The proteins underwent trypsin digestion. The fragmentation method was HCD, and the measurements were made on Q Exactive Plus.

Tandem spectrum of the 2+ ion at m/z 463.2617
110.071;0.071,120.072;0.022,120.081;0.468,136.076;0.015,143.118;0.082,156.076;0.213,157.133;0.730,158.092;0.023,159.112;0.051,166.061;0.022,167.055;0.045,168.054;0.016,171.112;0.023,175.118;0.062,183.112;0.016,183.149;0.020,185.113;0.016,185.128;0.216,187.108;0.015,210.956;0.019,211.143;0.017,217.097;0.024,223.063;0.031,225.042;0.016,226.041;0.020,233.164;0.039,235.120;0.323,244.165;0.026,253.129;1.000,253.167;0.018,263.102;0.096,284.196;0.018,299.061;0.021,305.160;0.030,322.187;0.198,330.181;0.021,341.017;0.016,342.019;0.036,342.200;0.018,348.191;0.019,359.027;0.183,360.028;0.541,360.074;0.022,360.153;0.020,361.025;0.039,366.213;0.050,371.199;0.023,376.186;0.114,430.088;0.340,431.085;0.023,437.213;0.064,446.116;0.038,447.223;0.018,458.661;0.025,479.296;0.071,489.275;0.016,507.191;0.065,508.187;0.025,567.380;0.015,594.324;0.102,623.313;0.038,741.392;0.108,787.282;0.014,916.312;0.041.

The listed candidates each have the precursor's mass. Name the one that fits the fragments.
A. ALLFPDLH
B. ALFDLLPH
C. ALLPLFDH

Best fit: B
Matched fragment ions of the b and y series: 4 for A, 9 for B and 4 for C.

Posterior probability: 99%
Assignments: 156.076 = y1 | 253.129 = y2 | 366.213 = y3 | 479.296 = y4 | 594.324 = y5 | 741.392 = y6 | 371.199 = y6++ | 185.128 = b2 | 447.223 = b4 | 235.120 = y2-H2O | 157.133 = a2 | 183.149 = internal LP-CO | 211.143 = internal LP | 263.102 = internal FD | 342.200 = internal DLL | 376.186 = internal LFD | 110.071 = H immonium | 120.081 = F immonium